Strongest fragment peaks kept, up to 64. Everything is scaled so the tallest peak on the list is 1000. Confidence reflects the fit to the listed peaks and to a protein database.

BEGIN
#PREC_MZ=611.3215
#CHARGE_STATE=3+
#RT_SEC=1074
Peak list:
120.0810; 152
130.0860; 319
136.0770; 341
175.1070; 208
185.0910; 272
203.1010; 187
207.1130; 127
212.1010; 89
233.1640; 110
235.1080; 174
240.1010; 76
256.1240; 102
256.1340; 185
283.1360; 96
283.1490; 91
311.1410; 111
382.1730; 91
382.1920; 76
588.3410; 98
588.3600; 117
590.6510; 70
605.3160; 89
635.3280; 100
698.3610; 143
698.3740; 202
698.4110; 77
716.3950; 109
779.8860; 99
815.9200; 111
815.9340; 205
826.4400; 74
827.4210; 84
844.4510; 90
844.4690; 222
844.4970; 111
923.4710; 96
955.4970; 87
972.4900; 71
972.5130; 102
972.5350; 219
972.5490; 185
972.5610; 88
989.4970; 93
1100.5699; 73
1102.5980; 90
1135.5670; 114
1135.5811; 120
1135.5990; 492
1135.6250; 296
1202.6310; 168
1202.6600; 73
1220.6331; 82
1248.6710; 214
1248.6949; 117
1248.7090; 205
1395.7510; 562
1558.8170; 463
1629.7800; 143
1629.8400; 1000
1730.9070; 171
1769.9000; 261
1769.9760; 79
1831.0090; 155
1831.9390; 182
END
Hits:
1) TTAYFLYQQQGRLDK [0.99]
Calculated mass: 1830.9264 Da
Precursor error: +8.8 ppm
Share of listed intensity explained: 57%
Bond coverage: 10 of 14
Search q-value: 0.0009
Source protein: HLA class II histocompatibility antigen gamma chain (CD74, P04233)
Protein positions: 66-80
Species: Homo sapiens
Measured neutral mass: 1830.943 Da
What each peak is:
y(5) 588.3410
y(6) 716.3950
y(7) 844.4690
y(8) 972.5130
y(9) 1135.5811
y(10) 1248.6710
y(11) 1395.7510
y(11)(2+) 698.3740
y(12) 1558.8170
y(12)(2+) 779.8860
y(13) 1629.8400
y(14) 1730.9070
b(2) 203.1010
y(1)-NH3 130.0860
y(6)-H2O 698.4110
y(7)-H2O 826.4400
y(7)-NH3 827.4210
y(8)-NH3 955.4970
b(2)-H2O 185.0910
b(3)-H2O 256.1340
a(2) 175.1070
p-H2O(3+) 605.3160
p 1831.9390
int. AY-CO 207.1130
int. AY 235.1080
int. YF-CO 283.1490
int. YF 311.1410
int. AYF 382.1730
immonium F 120.0810
immonium Y 136.0770

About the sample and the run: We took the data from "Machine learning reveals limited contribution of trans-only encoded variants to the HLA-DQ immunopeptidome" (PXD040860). The specimen is from Homo sapiens. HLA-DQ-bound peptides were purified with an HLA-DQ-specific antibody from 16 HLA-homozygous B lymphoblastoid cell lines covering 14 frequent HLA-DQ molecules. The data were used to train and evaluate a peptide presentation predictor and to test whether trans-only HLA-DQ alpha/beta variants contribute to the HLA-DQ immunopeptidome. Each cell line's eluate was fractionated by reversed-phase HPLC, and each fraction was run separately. Sample conditions: run type: fraction series; strain: IHW09063; material: HLA-homozygous B lymphoblastoid cells; medium: RPMI with 15% fetal bovine serum and sodium pyruvate; extract: HLA-DQ-bound peptides (SPVL3 antibody affinity eluate); fraction: RP-HPLC fraction 20. These are peptides measured without any protease digest. Acquisition was done on TripleTOF 5600.